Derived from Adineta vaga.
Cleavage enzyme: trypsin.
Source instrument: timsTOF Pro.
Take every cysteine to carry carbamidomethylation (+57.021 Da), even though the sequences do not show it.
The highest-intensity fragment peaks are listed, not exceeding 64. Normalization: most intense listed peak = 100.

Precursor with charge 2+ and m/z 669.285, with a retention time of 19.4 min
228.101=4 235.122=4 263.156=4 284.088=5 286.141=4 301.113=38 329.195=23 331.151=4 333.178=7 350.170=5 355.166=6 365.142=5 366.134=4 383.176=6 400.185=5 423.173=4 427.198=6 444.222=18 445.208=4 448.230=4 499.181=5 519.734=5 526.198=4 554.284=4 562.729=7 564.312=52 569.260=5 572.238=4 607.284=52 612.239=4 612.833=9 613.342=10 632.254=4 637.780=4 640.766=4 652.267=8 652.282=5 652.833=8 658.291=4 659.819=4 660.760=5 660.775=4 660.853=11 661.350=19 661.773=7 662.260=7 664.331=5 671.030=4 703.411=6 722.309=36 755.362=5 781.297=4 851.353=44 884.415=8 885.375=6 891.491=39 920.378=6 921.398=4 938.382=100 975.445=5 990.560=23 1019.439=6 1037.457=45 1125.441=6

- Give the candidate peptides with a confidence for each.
  NGEVSEDYN[Deamidated]GPR [0.99]

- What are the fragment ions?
  y3 at 329.195; y4 at 444.222; y5 at 607.284; y6 at 722.309; y7 at 851.353; y8 at 938.382; y9 at 1037.457; b3 at 301.113; b4 at 400.185; y4-NH3 at 427.198; y8-H2O at 920.378; y9-H2O at 1019.439; b3-NH3 at 284.088; p-NH3++ at 660.775; int GEV at 286.141